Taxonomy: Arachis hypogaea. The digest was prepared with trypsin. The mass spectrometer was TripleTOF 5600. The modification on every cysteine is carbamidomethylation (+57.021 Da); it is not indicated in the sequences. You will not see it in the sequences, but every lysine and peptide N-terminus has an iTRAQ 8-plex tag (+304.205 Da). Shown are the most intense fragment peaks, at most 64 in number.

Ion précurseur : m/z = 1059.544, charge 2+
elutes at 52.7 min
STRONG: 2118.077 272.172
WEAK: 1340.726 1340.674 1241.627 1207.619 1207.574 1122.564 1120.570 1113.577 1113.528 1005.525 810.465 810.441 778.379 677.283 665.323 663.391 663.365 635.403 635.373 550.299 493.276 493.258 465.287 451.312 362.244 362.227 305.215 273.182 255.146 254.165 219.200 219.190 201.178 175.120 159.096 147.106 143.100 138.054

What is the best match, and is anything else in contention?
{"GMGLFTSDQVLFMDPR": 0.99}

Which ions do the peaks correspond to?
- 175.120: y1
- 272.172: y2
- 778.379: y6
- 1005.525: y8
- 1207.574: y10
- 362.227: b1
- 493.276: b2
- 550.299: b3
- 663.391: b4
- 810.441: b5
- 1113.577: b8
- 1241.627: b9
- 1340.674: b10
- 255.146: y2-NH3
- 465.287: a2
- 2118.077: precursor
- 305.215: intact tag

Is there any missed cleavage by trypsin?
No.

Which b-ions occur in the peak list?
b1, b2, b3, b4, b5, b8, b9 and b10.

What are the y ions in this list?
y1, y2, y6, y8 and y10.

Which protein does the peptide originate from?
Peroxidase (Ahy_B05g079661, A0A444ZAI4), residues 265 to 280 (not unique: other genes encoding it, 1).